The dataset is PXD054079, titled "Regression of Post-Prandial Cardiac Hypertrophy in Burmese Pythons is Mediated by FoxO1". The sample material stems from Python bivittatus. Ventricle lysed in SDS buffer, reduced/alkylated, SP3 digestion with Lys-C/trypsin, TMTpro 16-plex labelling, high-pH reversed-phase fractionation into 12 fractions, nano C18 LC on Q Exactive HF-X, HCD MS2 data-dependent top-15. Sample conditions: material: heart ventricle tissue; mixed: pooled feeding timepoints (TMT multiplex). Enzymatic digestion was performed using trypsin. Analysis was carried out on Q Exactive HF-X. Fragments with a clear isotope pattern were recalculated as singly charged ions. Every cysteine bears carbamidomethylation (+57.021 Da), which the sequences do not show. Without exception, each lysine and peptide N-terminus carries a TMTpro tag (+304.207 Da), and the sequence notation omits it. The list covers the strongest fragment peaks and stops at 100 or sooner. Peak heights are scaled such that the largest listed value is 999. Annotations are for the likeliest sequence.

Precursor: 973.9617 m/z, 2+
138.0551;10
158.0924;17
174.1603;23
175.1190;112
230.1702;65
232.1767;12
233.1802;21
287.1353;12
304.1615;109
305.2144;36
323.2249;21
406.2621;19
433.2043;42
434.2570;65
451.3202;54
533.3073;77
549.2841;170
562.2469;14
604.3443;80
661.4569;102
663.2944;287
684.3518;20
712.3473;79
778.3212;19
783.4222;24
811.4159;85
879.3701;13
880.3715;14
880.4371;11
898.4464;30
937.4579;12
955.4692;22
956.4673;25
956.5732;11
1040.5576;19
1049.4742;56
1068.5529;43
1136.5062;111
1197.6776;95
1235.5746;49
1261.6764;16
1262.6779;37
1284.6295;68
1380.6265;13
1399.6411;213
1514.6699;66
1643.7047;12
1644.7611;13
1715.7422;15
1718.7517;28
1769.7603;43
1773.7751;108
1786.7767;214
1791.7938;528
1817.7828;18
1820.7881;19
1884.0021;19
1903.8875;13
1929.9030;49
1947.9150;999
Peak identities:
- 175.1190: y1
- 304.1615: y2
- 433.2043: y3
- 562.2469: y4
- 663.2944: y5
- 778.3212: y6
- 879.3701: y7
- 1049.4742: y9
- 1136.5062: y10
- 1235.5746: y11
- 434.2570: b1
- 549.2841: b2
- 712.3473: b3
- 811.4159: b4
- 898.4464: b5
- 955.4692: b6
- 1068.5529: b7
- 1284.6295: b9
- 158.0924: y1-17
- 287.1353: y2-17
- 1380.6265: y12-18
- 880.4371: b5-18
- 937.4579: b6-18
- 406.2621: a1
- 684.3518: a3
- 783.4222: a4
- 1040.5576: a7
- 305.2144: whole tag
- 880.3715: y7 13C
- 956.4673: b6 13C
Proposed sequence: EN(+0.98)YVSGITDTEEER
Est. probability: 99%
Mass error: +0.6 ppm
Intensity explained: 35%
Backbone bonds with an ion: 13 of 13
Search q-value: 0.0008
Protein match: Myomesin-1-like (LOC103061972, A0A9F2QWU4)
Species: Python bivittatus
Stretches of unproven order: none